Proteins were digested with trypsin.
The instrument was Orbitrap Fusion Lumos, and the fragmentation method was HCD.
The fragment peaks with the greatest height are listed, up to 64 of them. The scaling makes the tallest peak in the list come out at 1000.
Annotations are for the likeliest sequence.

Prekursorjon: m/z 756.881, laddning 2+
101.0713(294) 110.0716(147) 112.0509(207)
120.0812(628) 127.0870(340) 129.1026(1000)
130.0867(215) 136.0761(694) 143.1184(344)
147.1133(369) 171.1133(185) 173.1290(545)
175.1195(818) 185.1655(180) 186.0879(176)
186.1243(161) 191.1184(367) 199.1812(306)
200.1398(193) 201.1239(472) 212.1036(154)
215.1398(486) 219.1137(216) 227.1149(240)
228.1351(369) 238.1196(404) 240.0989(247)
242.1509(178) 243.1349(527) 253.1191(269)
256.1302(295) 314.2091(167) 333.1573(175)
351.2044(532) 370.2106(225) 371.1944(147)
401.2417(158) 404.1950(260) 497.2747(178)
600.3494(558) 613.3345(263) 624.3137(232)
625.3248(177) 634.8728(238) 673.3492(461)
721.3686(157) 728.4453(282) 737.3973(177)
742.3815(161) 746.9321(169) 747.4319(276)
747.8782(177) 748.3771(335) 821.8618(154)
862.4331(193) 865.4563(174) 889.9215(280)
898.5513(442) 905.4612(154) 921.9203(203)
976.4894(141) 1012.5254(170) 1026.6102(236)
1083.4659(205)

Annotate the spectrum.
101.0713 -> immonium Q | 120.0812 -> immonium F | 175.1195 -> y1 | 227.1149 -> b2-17 | 624.3137 -> y5 | 737.3973 -> y6 | 747.8782 -> p-18(2+) | 748.3771 -> p-17(2+) | 865.4563 -> y7 | 976.4894 -> b8 | 1012.5254 -> y8

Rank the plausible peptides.
SREQFQLSSFQR
Probability: 99%

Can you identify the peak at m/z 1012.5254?
You are looking at y8 at m/z 1012.5254, which corresponds to the last 8 residues (FQLSSFQR), charge 1+.

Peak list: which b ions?
b8.

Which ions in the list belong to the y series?
y1, y5, y6, y7 and y8.